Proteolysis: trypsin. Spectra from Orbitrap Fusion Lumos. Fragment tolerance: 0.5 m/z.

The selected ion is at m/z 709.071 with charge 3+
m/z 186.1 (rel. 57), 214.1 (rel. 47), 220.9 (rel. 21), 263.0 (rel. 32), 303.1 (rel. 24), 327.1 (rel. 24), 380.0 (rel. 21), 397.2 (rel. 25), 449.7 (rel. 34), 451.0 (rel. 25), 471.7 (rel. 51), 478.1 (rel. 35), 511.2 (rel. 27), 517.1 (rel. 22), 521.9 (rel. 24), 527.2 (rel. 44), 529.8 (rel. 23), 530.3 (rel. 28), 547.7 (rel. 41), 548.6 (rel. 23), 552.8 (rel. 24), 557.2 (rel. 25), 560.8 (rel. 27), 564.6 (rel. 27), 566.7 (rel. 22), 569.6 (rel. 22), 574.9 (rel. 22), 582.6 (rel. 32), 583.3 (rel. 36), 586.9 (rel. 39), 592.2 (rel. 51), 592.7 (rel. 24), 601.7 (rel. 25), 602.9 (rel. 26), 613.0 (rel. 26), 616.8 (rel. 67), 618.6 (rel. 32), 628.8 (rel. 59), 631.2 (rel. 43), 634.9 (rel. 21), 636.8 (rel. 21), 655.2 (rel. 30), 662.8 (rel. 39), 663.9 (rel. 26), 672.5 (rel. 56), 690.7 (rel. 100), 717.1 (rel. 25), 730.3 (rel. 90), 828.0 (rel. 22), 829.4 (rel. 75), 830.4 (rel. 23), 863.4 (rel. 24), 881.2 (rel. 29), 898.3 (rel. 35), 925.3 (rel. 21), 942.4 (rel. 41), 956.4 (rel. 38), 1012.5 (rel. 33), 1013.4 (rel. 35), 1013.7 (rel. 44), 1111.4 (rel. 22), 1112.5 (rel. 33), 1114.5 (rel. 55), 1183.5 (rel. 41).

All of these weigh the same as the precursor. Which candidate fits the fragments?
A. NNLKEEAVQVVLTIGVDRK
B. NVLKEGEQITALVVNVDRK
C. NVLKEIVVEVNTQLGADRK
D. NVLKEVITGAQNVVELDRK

Answer B: NVLKEGEQITALVVNVDRK.

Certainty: high
Assigned peaks:
* 303.1 = y2+
* 517.1 = y4+
* 631.2 = y5+
* 730.3 = y6+
* 829.4 = y7+
* 942.4 = y8+
* 471.7 = y8++
* 1013.4 = y9+
* 1114.5 = y10+
* 956.4 = y17++
* 214.1 = b2+
* 327.1 = b3+
* 898.3 = b8+
* 449.7 = b8++
* 1112.5 = b10+
* 1183.5 = b11+
* 592.2 = b11++
* 186.1 = a2+
* 830.4 = y7+ iso1